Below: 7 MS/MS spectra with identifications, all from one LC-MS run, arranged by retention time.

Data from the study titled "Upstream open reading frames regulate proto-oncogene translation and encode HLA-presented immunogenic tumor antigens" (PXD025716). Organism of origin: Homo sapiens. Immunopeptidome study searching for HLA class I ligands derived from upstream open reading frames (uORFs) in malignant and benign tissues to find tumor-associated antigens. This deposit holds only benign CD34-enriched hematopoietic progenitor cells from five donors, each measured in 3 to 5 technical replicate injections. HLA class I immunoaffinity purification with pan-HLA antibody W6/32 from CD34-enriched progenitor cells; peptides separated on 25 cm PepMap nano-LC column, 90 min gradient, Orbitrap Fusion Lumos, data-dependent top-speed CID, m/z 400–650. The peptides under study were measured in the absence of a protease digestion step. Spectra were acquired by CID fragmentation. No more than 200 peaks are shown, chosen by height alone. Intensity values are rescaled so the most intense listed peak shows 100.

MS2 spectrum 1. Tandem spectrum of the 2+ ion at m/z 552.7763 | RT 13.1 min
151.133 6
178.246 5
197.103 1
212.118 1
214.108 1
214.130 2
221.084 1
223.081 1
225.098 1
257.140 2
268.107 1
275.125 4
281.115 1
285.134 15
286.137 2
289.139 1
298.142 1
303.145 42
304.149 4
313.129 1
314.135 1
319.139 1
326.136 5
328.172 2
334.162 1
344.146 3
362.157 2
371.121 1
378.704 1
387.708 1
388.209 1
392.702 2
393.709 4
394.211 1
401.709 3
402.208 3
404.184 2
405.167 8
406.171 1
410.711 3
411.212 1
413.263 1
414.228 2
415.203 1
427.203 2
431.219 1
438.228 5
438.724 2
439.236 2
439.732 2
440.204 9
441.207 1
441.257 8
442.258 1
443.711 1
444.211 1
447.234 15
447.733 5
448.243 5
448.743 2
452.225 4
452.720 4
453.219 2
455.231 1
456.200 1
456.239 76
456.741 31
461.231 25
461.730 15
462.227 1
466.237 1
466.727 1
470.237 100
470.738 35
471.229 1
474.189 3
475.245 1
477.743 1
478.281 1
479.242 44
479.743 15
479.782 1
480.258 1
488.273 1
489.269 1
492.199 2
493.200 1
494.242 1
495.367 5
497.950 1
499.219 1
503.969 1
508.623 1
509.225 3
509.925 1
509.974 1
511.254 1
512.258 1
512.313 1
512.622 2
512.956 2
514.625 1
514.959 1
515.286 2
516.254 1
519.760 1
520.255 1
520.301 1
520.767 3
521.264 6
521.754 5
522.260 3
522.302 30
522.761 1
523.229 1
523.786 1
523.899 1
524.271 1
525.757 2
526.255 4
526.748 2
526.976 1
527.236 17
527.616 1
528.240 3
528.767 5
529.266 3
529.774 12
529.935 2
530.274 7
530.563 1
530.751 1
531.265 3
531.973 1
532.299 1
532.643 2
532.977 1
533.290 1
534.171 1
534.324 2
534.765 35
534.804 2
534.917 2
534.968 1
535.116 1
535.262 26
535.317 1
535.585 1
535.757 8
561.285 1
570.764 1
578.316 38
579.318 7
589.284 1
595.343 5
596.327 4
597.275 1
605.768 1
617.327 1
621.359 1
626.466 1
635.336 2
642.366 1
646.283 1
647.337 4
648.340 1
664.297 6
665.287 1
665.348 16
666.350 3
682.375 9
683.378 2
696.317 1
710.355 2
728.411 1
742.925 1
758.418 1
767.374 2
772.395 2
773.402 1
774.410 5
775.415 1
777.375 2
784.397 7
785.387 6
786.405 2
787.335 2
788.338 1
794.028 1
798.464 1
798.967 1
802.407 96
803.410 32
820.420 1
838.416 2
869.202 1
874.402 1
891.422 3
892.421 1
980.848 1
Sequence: GRNLHSHHF [high]
Calculated monoisotopic mass: 1103.5373 Da
Error: +0.7 ppm
Explained intensity: 50%
Source protein: Stromal cell-derived factor 2 (SDF2, Q99470)
Taxon: Homo sapiens
Interpreted peaks: 470.237 b8++; 802.407 b7+; 303.145 y2+; 578.316 b5+; 470.738 b8++ iso1; 803.410 b7+ iso1; 461.231 b8-H2O++; 527.236 y4+; 665.348 b6+; 461.730 b8-H2O++ iso1; 285.134 y2-H2O+; 440.204 y3+; 441.257 b4+; 784.397 b7-H2O+; 579.318 b5+ iso1; 664.297 y5+; 785.387 b7-NH3+; 774.410 a7+; 275.125 HH internal; 647.337 b6-H2O+; 452.225 NLHS internal; 304.149 y2+ iso1; 666.350 b6+ iso1; 344.146 HSH-H2O internal; 509.225 y4-H2O+; 401.709 b7++; 528.240 y4+ iso1; 891.422 y7+; 402.208 b7++ iso1; 328.172 b3+; 362.157 HSH internal; 777.375 y6+; 214.130 b2+; 392.702 b7-H2O++; 286.137 y2-H2O+ iso1; 197.103 b2-NH3+; 775.415 a7+ iso1; 413.263 a4+; 648.340 b6-H2O+ iso1; 225.098 HS internal; 646.283 y5-H2O+; 561.285 b5-NH3+; 442.258 b4+ iso1; 441.207 y3+ iso1; 874.402 y7-NH3+; 892.421 y7+ iso1; 499.219 HSHH internal

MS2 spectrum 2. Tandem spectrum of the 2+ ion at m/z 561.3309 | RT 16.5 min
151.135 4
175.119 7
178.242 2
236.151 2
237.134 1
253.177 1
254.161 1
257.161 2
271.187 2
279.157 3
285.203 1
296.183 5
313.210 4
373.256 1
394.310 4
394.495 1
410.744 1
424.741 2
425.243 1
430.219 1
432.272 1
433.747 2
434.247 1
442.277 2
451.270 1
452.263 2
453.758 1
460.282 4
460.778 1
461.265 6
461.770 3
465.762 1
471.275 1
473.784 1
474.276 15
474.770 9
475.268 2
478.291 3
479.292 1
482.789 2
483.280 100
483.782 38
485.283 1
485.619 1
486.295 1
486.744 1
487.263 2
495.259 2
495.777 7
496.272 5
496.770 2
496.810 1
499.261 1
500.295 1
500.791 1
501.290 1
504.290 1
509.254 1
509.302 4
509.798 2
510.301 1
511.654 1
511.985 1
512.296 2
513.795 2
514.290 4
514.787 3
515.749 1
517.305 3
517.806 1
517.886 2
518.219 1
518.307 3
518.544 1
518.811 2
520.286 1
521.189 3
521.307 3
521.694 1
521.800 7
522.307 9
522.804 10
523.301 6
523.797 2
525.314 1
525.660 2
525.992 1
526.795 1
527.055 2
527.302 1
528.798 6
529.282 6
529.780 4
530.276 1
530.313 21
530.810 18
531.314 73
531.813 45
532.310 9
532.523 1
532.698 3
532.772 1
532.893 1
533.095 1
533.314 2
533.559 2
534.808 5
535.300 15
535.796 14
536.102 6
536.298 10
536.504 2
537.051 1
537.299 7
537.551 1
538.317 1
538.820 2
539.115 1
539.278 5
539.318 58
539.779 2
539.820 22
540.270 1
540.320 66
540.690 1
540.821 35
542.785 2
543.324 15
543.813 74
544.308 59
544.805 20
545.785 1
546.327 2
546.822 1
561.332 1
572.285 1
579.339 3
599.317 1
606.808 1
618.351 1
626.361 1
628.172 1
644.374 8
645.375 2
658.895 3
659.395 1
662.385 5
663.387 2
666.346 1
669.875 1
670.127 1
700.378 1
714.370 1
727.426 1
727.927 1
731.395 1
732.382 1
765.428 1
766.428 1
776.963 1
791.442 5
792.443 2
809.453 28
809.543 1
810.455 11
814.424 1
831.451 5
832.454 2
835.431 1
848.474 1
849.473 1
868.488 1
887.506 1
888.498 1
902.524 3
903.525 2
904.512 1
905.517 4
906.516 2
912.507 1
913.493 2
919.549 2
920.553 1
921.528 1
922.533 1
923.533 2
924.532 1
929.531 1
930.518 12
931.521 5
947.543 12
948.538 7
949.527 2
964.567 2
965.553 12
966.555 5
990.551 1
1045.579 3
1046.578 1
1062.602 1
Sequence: RRFTTSVVR [high]
Calculated monoisotopic mass: 1120.6465 Da
Error: +0.6 ppm
Explained intensity: 26%
Source protein: Cytochrome c oxidase subunit 7C, mitochondrial (COX7C, P15954)
Taxon: Homo sapiens
Interpreted peaks: 483.280 y8++; 483.782 y8++ iso1; 809.453 y7+; 474.276 b8++; 930.518 b8-NH3+; 947.543 b8+; 965.553 y8+; 810.455 y7+ iso1; 474.770 y8-NH3++; 175.119 y1+; 931.521 b8-NH3+ iso1; 296.183 b2-NH3+; 966.555 y8+ iso1; 831.451 b7-NH3+; 791.442 y7-H2O+; 313.210 b2+; 460.282 b3+; 475.268 y8-NH3++ iso1; 792.443 y7-H2O+ iso1; 257.161 y2-NH3+; 424.741 b7++; 919.549 a8+; 832.454 b7-NH3+ iso1; 442.277 y4-H2O+; 732.382 b6-NH3+; 465.762 b8-NH3++; 373.256 y3+; 425.243 b7++ iso1; 561.332 parent++; 848.474 b7+; 920.553 a8+ iso1; 929.531 b8-H2O+; 849.473 b7+ iso1; 731.395 b6-H2O+

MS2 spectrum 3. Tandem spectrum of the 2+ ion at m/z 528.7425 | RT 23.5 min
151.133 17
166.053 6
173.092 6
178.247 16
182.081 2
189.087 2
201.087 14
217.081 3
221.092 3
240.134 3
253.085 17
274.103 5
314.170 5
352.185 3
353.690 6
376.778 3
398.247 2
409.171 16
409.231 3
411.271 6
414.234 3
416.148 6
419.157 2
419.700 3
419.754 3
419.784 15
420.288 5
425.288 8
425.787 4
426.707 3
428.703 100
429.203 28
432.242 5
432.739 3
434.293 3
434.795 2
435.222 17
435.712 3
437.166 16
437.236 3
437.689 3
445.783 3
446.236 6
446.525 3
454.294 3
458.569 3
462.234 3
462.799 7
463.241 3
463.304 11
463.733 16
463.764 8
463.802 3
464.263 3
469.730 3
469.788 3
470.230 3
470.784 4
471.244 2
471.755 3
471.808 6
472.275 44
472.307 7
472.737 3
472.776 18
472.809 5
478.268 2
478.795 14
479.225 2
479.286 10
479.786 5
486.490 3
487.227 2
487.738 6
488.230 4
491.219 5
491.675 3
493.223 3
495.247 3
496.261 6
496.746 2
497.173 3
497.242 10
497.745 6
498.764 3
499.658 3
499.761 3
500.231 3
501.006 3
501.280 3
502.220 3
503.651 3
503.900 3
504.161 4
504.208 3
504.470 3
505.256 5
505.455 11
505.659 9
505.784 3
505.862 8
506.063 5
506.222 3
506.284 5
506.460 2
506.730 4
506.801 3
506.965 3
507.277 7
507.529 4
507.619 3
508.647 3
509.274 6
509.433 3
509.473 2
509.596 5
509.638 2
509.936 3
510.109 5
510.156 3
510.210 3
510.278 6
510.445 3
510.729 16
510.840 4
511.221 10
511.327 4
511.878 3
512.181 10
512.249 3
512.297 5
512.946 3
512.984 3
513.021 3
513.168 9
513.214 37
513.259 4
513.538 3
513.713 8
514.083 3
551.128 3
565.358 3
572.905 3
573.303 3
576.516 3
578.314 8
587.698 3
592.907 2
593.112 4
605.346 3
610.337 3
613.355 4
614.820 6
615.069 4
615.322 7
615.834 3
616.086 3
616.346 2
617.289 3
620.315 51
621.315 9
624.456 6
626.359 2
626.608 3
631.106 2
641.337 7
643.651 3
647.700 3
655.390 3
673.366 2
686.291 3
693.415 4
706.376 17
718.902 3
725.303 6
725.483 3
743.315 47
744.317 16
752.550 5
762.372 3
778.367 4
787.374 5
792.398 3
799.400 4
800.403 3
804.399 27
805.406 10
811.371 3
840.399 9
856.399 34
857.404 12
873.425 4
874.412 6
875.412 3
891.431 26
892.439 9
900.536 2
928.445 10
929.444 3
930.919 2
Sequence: AEIGRNYSM(ox) [high]
Calculated monoisotopic mass: 1055.4706 Da
Error: -0.1 ppm
Explained intensity: 31%
Source protein: E3 SUMO-protein ligase PIAS1 (PIAS1, O75925)
Taxon: Homo sapiens
Interpreted peaks: 428.703 y7++; 743.315 y6+; 856.399 y7+; 429.203 y7++ iso1; 804.399 b7+; 891.431 b8+; 253.085 y2+; 744.317 y6+ iso1; 201.087 b2+; 857.404 y7+ iso1; 512.181 y4-H2O+; 805.406 b7+ iso1; 513.168 y4-NH3+; 892.439 b8+ iso1; 641.337 b6+; 166.053 y1+; 416.148 y3+; 874.412 b8-NH3+; 173.092 a2+; 725.303 y6-H2O+; 787.374 b7-NH3+; 314.170 b3+; 873.425 b8-H2O+; 419.700 y7-H2O++; 493.223 y8++; 686.291 y5+; 792.398 y7-CH4SO+; 875.412 b8-NH3+ iso1; 189.087 y2-CH4SO+; 496.746 parent-CH4SO++

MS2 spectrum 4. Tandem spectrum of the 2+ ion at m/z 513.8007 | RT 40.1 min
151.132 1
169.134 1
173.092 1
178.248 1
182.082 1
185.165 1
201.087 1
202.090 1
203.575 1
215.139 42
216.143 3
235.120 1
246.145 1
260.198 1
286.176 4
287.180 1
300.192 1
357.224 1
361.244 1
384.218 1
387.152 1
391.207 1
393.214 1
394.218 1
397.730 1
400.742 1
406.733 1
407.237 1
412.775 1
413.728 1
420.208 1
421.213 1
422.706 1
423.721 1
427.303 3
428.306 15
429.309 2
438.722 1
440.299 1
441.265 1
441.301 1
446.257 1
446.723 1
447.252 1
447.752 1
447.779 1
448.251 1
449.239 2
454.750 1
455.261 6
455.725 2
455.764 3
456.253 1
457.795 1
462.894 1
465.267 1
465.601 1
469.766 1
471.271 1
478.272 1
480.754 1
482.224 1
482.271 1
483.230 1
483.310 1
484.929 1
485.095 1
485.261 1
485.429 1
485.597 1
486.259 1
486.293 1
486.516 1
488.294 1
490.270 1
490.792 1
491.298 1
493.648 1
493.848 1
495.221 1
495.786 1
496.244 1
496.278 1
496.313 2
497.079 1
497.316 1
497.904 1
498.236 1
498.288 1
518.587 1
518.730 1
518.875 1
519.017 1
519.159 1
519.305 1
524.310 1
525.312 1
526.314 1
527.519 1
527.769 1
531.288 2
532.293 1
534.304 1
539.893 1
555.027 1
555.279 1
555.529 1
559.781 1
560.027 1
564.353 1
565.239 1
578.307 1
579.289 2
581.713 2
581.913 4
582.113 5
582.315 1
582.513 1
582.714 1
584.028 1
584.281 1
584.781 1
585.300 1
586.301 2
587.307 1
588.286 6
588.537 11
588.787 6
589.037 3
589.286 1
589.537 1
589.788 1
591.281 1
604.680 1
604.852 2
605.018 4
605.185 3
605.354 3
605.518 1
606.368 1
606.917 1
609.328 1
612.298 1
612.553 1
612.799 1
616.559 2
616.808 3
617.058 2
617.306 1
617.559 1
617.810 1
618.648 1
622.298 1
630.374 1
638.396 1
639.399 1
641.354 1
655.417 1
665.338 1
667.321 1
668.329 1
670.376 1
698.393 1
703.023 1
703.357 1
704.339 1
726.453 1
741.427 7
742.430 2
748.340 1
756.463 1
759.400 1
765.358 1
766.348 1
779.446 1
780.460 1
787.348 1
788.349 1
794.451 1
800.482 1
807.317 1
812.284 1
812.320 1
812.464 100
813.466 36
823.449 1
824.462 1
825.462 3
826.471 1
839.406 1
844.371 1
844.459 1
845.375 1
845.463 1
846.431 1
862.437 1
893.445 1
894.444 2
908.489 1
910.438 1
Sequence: SLRSSPLAPV [fairly high]
Calculated monoisotopic mass: 1025.5869 Da
Error: -0.1 ppm
Explained intensity: 55%
Source protein: Lipase maturation factor 2 (LMF2, Q9BU23)
Taxon: Homo sapiens
Interpreted peaks: 812.464 b8+; 215.139 y2+; 813.466 b8+ iso1; 741.427 b7+; 455.261 b9++; 286.176 y3+; 216.143 y2+ iso1; 455.764 b9++ iso1; 742.430 b7+ iso1; 531.288 b5+; 496.313 y5+; 406.733 b8++; 357.224 b3+; 446.257 b9-H2O++; 670.376 y7+; 287.180 y3+ iso1; 397.730 b8-H2O++; 407.237 b8++ iso1; 794.451 b8-H2O+; 497.316 y5+ iso1; 532.293 b5+ iso1

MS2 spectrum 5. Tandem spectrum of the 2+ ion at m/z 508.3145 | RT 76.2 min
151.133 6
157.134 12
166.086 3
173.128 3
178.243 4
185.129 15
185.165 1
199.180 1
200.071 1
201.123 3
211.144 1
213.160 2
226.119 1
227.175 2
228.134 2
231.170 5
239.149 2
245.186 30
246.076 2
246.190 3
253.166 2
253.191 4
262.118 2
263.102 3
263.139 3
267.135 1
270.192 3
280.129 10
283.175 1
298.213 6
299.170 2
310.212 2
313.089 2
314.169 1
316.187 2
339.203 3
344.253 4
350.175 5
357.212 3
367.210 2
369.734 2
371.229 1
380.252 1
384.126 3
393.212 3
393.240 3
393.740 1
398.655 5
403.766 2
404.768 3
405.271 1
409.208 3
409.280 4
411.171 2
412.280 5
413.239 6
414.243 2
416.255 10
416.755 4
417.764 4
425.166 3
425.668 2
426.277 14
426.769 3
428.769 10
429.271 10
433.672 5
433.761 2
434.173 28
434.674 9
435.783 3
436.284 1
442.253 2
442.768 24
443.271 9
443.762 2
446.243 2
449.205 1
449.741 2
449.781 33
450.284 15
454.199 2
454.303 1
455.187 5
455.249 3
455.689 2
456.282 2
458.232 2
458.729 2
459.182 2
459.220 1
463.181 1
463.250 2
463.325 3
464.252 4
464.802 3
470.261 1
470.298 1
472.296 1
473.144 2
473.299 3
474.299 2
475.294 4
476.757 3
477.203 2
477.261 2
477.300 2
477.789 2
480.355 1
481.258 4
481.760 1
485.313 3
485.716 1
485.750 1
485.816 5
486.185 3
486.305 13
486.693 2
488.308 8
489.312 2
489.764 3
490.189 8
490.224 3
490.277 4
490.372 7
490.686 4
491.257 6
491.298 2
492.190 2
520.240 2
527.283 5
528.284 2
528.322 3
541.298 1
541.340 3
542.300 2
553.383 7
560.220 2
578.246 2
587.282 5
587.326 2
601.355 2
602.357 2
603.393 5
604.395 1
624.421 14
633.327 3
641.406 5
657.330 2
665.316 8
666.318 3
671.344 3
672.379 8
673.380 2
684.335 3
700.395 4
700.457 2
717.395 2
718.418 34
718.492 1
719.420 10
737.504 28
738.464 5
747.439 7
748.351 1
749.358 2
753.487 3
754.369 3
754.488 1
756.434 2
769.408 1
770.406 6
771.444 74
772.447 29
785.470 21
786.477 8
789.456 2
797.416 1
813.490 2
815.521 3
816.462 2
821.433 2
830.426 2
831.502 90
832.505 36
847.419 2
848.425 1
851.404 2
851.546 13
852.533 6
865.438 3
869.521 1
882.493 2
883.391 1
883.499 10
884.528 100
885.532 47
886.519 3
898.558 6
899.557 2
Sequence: ALLDKMVLL [high]
Calculated monoisotopic mass: 1014.6147 Da
Error: -0.3 ppm
Explained intensity: 47%
Source protein: Platelet glycoprotein V (GP5, P40197)
Taxon: Homo sapiens
Interpreted peaks: 884.528 b8+; 831.502 y7+; 771.444 b7+; 885.532 b8+ iso1; 832.505 y7+ iso1; 718.418 y6+; 245.186 y2+; 772.447 b7+ iso1; 442.768 b8++; 185.129 b2+; 157.134 a2+; 719.420 y6+ iso1; 416.255 y7++; 443.271 b8++ iso1; 672.379 b6+; 298.213 b3+; 413.239 b4+; 603.393 y5+; 344.253 y3+; 416.755 y7++ iso1; 475.294 y4+; 541.340 b5+; 246.190 y2+ iso1; 357.212 LDK internal; 813.490 y7-H2O+; 673.380 b6+ iso1; 213.160 VL internal; 414.243 b4+ iso1; 433.761 b8-H2O++; 227.175 y2-H2O+; 185.165 VL-CO internal; 472.296 KMVL internal; 470.298 LLDK internal; 604.395 y5+ iso1
Likely interfering peptide: IRLGLALNF (2+), giving 166.086 y1+; 270.192 b2+; 280.129 y2+; 393.212 y3+; 464.252 y4+; 553.383 b5+; 624.421 b6+; 737.504 b7+; 747.439 y7+; 851.546 b8+

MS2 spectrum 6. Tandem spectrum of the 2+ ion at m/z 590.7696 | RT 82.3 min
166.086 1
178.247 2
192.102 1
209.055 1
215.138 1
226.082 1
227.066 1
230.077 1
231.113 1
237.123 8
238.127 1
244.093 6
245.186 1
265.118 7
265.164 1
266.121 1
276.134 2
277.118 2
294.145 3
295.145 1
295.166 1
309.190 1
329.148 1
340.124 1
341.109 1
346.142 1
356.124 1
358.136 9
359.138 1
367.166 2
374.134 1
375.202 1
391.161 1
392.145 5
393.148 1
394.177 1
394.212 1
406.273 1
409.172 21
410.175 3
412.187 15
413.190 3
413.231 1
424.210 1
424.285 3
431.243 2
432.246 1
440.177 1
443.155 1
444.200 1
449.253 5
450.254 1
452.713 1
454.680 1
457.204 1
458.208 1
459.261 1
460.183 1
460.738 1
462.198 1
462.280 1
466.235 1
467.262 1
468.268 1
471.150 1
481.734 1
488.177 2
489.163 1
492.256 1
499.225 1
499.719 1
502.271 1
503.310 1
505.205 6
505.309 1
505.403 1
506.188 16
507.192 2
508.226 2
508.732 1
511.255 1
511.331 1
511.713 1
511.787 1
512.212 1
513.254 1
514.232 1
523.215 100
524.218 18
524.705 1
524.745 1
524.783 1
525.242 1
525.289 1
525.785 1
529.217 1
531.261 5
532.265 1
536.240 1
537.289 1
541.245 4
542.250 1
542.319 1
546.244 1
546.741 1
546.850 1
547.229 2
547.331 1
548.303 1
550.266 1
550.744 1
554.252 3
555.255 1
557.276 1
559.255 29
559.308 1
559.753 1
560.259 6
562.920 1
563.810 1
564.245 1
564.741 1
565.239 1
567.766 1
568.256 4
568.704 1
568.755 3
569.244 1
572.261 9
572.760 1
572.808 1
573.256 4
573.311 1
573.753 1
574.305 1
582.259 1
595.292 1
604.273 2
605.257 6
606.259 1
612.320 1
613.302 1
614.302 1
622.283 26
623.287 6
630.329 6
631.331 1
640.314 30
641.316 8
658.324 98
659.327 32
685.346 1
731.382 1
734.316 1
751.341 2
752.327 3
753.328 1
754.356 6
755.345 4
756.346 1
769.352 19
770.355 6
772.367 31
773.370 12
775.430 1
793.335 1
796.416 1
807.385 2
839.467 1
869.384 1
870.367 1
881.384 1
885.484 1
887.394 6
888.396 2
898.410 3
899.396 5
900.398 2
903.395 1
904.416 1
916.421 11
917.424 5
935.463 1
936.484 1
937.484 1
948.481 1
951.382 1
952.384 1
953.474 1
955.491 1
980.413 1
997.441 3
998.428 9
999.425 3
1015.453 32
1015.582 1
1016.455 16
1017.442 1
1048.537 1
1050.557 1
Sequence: TYFFVNDQF [high]
Calculated monoisotopic mass: 1179.5237 Da
Error: +0.8 ppm
Explained intensity: 86%
Source protein: Neutrophil collagenase (MMP8, P22894)
Taxon: Homo sapiens
Interpreted peaks: 523.215 y4+; 658.324 b5+; 659.327 b5+ iso1; 1015.453 b8+; 772.367 b6+; 640.314 b5-H2O+; 559.255 b4+; 622.283 y5+; 409.172 y3+; 769.352 y6+; 524.218 y4+ iso1; 1016.455 b8+ iso1; 506.188 y4-NH3+; 412.187 b3+; 773.370 b6+ iso1; 916.421 y7+; 358.136 NDQ internal; 998.428 b8-NH3+; 641.316 b5-H2O+ iso1; 237.123 a2+; 265.118 b2+; 630.329 a5+; 244.093 DQ internal; 623.287 y5+ iso1; 770.355 y6+ iso1; 560.259 b4+ iso1; 505.205 y4-H2O+; 887.394 b7+; 754.356 b6-H2O+; 605.257 y5-NH3+; 899.396 y7-NH3+; 531.261 a4+; 392.145 y3-NH3+; 917.424 y7+ iso1; 755.345 b6-NH3+; 541.245 b4-H2O+; 997.441 b8-H2O+; 294.145 y2+; 752.327 y6-NH3+; 898.410 y7-H2O+; 999.425 b8-NH3+ iso1; 410.175 y3+ iso1; 413.190 b3+ iso1; 507.192 y4-NH3+ iso1; 604.273 y5-H2O+; 888.396 b7+ iso1; 900.398 y7-NH3+ iso1; 276.134 y2-H2O+; 751.341 y6-H2O+; 277.118 y2-NH3+; 542.250 b4-H2O+ iso1; 457.204 VNDQ internal; 606.259 y5-NH3+ iso1; 230.077 ND internal; 631.331 a5+ iso1; 532.265 a4+ iso1; 391.161 y3-H2O+; 359.138 NDQ internal iso1; 756.346 b6-NH3+ iso1; 266.121 b2+ iso1; 753.328 y6-NH3+ iso1; 295.145 FF internal; 394.212 FFV internal; 458.208 YFF internal; 393.148 y3-NH3+ iso1; 238.127 a2+ iso1; 166.086 y1+; 869.384 b7-H2O+; 582.259 parent-NH3++; 870.367 b7-NH3+; 329.148 VND internal; 394.177 b3-H2O+; 557.276 YFFV internal

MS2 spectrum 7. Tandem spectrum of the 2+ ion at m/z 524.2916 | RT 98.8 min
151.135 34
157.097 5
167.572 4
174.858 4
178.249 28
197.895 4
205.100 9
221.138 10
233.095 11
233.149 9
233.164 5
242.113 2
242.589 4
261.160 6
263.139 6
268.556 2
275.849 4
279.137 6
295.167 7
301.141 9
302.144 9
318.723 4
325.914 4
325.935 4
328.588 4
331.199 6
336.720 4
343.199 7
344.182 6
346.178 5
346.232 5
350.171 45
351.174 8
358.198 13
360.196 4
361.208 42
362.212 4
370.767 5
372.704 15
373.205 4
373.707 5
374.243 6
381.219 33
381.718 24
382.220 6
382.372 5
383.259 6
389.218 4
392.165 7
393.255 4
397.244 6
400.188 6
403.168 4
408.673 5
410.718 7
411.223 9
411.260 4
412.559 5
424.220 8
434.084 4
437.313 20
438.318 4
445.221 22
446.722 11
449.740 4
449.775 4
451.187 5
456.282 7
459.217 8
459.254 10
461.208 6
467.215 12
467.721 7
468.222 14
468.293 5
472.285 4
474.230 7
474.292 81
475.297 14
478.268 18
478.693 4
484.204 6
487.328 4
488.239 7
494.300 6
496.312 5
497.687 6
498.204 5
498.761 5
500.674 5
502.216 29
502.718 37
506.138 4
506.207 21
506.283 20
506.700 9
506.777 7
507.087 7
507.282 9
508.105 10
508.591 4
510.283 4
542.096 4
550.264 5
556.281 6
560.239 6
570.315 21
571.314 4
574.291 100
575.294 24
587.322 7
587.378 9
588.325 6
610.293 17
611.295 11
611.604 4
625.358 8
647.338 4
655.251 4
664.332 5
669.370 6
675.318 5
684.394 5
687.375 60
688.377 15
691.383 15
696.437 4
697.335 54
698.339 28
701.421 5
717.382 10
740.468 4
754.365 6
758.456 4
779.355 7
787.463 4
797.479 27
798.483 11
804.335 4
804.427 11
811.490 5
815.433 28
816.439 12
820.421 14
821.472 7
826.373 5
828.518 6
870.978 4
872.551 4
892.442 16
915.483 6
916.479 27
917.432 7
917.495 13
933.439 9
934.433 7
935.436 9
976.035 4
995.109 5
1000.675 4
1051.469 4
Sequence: TMLDILQTL [high]
Calculated monoisotopic mass: 1046.5682 Da
Error: +0.4 ppm
Explained intensity: 31%
Source protein: Phosphatidylinositol 4-kinase alpha (PI4KA, P42356)
Taxon: Homo sapiens
Interpreted peaks: 574.291 b5+; 474.292 y4+; 687.375 b6+; 361.208 y3+; 815.433 b7+; 797.479 y7-H2O+; 916.479 b8+; 575.294 b5+ iso1; 688.377 b6+ iso1; 475.297 y4+ iso1; 816.439 b7+ iso1; 798.483 y7-H2O+ iso1; 233.095 b2+; 233.149 y2+; 205.100 a2+; 587.378 y5+; 343.199 y3-H2O+; 456.282 y4-H2O+; 461.208 b4+; 556.281 b5-H2O+; 344.182 y3-NH3+; 669.370 b6-H2O+; 346.178 b3+; 684.394 y6-H2O+; 362.212 y3+ iso1
Likely interfering peptide: LLDDIFAQL (2+), giving 331.199 y3+; 478.268 y4+; 570.315 b5+; 717.382 b6+